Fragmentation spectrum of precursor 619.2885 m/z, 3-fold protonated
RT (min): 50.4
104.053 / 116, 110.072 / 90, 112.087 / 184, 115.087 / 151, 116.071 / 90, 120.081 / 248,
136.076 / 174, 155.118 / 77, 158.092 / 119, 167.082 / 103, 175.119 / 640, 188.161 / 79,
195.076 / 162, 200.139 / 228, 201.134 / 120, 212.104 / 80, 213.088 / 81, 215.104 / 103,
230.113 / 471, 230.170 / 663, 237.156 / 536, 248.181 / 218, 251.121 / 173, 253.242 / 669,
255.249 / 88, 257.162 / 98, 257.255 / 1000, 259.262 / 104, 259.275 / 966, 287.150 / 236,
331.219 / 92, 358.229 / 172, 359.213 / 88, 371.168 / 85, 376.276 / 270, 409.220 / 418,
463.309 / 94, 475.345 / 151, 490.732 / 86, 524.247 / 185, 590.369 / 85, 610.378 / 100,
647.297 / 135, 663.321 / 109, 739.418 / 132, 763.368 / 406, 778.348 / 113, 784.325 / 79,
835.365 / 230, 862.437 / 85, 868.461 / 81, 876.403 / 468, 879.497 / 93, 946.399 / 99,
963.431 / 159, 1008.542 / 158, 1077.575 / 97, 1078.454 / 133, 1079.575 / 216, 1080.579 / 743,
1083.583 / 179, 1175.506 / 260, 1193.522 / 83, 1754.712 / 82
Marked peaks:
175.12 → y1
409.22 → y3
524.25 → y4
490.73 → y8++
230.11 → b2
876.40 → b7
158.09 → y1-NH3
663.32 → y5-NH3
778.35 → y6-NH3
835.37 → y7-NH3
963.43 → y8-NH3
1078.45 → y9-NH3
1175.51 → y10-NH3
212.10 → b2-H2O
213.09 → b2-NH3
647.30 → b5-NH3
104.05 → imm(M)
112.09 → imm(R-NH3)
120.08 → imm(F)
136.08 → imm(Y)
Matches:
* TQMFRPDQGDRDYAR (90%)
Modifications: none
Molecular formula: C77H118N26O26S
Precursor mass error: +0.3 ppm
Matched intensity: 31%
Bond coverage: 5 of 14
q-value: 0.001
Observed mass: 1854.844 Da

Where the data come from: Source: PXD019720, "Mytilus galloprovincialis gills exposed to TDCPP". The biological material was derived from Mytilus galloprovincialis. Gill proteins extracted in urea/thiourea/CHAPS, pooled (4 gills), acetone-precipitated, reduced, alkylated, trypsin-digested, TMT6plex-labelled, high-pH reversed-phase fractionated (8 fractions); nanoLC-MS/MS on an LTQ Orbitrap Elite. Experimental condition: run type: fraction series; material: gills; mixed conditions: control, solvent control (acetone) and TDCPP 10 µg/L at 7 and 28 days; extract: high pH reversed-phase peptide fraction; fraction: fraction 1. Cleaved with trypsin. These spectra were measured on LTQ Orbitrap Elite.